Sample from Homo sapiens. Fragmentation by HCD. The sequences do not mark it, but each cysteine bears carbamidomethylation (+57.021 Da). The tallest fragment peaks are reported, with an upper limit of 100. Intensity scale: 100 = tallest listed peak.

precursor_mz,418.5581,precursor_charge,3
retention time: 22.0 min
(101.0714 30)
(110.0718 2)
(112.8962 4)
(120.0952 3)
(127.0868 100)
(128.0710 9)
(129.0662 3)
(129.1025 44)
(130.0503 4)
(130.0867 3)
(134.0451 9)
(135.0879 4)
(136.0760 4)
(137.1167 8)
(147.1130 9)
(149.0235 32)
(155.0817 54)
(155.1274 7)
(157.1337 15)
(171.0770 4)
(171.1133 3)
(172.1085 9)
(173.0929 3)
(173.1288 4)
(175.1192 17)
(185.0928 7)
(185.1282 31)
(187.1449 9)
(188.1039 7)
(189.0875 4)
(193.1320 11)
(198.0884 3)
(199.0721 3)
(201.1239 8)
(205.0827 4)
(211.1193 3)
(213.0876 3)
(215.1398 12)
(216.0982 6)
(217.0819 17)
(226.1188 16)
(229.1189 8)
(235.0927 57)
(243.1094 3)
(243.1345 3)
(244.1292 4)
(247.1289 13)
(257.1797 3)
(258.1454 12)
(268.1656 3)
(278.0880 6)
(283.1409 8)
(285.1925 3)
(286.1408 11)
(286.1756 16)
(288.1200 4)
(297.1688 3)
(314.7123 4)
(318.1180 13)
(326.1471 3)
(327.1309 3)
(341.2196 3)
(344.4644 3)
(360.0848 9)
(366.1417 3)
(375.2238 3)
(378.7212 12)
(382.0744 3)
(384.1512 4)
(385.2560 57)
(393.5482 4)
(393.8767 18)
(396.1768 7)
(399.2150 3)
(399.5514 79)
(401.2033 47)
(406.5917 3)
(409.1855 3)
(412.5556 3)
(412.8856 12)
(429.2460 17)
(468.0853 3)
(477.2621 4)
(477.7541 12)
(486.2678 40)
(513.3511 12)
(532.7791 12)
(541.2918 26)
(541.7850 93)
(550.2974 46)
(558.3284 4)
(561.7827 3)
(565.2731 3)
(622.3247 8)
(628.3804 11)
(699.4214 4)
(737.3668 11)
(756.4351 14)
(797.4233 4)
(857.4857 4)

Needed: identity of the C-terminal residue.
Arginine [R].

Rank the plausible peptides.
GPQNTGADKPLR
Probability correct: 99%

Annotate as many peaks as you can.
y1 175.1192, y3 385.2560, y3 2+ 193.1320, y4 513.3511, y4 2+ 257.1797, y5 628.3804, y6 699.4214, y7 756.4351, y7 2+ 378.7212, y8 857.4857, y8 2+ 429.2460, y9 2+ 486.2678, y10 2+ 550.2974, y11 3+ 399.5514, b2 155.0817, b3 283.1409, y9-H2O 2+ 477.2621, y9-NH3 2+ 477.7541, y10-H2O 2+ 541.2918, y10-NH3 2+ 541.7850, a2 127.0868, parent-H2O 3+ 412.5556, parent-NH3 3+ 412.8856, internal-GA 129.0662, internal-NT-CO 188.1039, internal-NT-H2O 198.0884, internal-NT 216.0982, internal-PQ 226.1188, internal-QN 243.1094, internal-DK 244.1292, Imm-Q 101.0714